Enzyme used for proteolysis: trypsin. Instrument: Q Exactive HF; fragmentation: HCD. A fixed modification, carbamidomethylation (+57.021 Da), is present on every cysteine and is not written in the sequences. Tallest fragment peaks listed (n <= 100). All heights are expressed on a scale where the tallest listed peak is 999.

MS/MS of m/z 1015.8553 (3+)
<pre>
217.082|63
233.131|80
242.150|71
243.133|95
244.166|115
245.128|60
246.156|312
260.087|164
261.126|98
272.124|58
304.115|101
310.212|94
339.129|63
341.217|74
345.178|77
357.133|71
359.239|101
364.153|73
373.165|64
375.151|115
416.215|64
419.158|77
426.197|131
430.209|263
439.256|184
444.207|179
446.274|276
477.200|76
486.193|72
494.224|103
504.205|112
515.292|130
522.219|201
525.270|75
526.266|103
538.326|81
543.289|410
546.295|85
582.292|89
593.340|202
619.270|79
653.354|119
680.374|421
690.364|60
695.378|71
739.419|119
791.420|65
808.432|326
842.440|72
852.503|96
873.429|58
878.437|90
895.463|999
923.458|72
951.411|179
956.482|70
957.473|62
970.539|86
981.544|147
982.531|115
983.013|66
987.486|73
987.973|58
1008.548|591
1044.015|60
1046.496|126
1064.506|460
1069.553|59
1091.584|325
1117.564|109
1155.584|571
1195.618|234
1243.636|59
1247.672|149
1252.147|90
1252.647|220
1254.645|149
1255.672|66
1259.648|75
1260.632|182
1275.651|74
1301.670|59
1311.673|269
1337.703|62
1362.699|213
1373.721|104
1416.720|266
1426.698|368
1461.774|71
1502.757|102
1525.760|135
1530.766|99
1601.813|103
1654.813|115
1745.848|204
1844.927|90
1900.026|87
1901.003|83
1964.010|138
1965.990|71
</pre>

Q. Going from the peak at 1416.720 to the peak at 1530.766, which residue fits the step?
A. A difference of 114.046 is observed; it matches asparagine (N), residue mass 114.043.

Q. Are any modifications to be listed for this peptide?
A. No, none.

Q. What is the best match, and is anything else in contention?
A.
- SDGLAVLGVFLEVGSANPAYDKFLNYASK, probability 99%

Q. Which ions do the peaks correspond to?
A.
- int. GLA, 242.150
- b3, 260.087
- int. GLAV, 341.217
- a4, 345.178
- b4, 373.165
- a5, 416.215
- b5-18, 426.197
- b5, 444.207
- b6-18, 525.270
- y9^2, 543.289
- y5, 582.292
- y6, 695.378
- y7, 842.440
- y16^2, 873.429
- y8, 970.539
- y18^2, 987.486
- y19^2, 1044.015
- y20^2, 1117.564
- y22^2, 1195.618
- y23-17^2, 1243.636
- y23^2, 1252.147
- y23^2+i, 1252.647
- y24^2, 1301.670
- b26-17^2, 1362.699
- y12, 1416.720
- y13, 1530.766
- y14, 1601.813
- y16, 1745.848
- y17, 1844.927

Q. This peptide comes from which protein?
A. Carbonic anhydrase (pdam_00008915, A0A3M6TK04, Pocillopora damicornis), residues 156 to 184; it is shared, with other genes numbering 1.

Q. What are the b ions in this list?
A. b3, b4 and b5.

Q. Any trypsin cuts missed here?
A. 1 in total, after K22.